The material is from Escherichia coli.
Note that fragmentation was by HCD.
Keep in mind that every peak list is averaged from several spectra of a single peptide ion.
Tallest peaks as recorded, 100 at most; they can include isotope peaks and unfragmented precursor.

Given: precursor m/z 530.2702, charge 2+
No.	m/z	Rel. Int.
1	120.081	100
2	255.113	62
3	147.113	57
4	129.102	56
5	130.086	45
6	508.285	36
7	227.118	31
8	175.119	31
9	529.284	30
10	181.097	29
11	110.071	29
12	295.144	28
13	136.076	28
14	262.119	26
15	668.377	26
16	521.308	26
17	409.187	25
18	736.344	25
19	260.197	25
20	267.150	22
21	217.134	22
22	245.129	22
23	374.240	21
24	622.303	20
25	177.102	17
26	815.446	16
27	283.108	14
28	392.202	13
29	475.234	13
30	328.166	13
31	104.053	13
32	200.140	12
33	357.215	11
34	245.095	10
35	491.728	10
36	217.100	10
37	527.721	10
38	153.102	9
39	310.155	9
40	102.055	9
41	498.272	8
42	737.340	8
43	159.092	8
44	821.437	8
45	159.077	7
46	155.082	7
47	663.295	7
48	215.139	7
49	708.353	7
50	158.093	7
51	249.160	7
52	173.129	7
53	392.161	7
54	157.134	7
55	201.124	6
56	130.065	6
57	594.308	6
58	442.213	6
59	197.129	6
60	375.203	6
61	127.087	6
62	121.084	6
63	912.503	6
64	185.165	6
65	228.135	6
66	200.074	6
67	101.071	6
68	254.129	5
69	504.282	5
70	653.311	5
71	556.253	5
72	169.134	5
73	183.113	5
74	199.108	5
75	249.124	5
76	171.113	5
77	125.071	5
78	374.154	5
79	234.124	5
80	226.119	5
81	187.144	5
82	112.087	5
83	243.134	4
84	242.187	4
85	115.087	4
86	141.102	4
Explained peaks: y1 147.11 | y2 260.20 | y3 374.24 | y4 521.31 | y5 668.38 | y6 815.45 | y7 912.50 | b2 245.10 | b3 392.16 | y1-H2O 129.10 | y1-NH3 130.09 | y2-H2O 242.19 | y3-NH3 357.22 | y4-NH3 504.28 | b2-CH4SO 181.10 | b3-CH4SO 328.17 | b3-H2O 374.15 | b4-CH4SO 475.23 | b5-CH4SO 622.30 | b6-CH4SO 736.34 | a2 217.10 | precursor-CH4SO++ 498.27 | FNL internal 375.20 | PFF internal 392.20 | FFN internal 409.19 | FFF internal 442.21 | FFFN internal 556.25 | PFFFN internal 653.31 | immonium M 104.05 | immonium F 120.08 | immonium F iso1 121.08 | b6-CH4SO iso1 737.34
Suggested sequence: M[+15.9949]PFFFNLK [99%]
Modified residues: oxidation on M1; Molecular formula: C53H74N10O11S; Theoretical neutral mass: 1058.5259 Da; Backbone bonds with an ion: 7 of 7; Protein match: Quinone-dependent D-lactate dehydrogenase (dld, P06149); Position in protein: 337-344; Order taken from the database: none